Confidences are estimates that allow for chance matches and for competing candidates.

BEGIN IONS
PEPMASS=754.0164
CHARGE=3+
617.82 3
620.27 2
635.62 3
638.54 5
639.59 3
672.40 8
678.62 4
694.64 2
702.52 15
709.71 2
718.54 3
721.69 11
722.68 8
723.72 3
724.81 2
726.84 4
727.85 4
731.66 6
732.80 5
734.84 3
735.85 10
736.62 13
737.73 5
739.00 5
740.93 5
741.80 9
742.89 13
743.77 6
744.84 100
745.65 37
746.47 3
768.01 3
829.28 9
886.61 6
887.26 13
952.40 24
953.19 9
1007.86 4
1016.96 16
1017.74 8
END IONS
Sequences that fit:
  DLEMDGDFVAGDKDGHQAIAR [0.90]
Matched intensity: 17%
Cleavages seen: 5 of 20
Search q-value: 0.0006
From protein: Sucrose-phosphatase (SELMODRAFT_182236, D8SS89)
Protein positions: 268-288
Organism: Selaginella moellendorffii
Neutral mass: 2259.027 Da
Residues the ladder does not order: D1-L2, G6-D7, F8-R21
Ion assignments: y14(2+) at 742.89; y16(2+) at 829.28; y17(2+) at 886.61; y18(2+) at 952.40; y19(2+) at 1016.96

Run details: The sample material stems from Selaginella moellendorffii. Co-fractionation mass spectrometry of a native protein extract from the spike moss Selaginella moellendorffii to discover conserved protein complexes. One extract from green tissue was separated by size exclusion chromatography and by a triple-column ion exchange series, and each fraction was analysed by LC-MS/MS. The sample: run type: fraction series; material: green tissue; extract: native protein extract, size exclusion chromatography; fraction: SEC fraction 23. Enzyme: trypsin. Mass spectrometer: Orbitrap Fusion Lumos. Expect fragment mass errors of up to 0.5 m/z.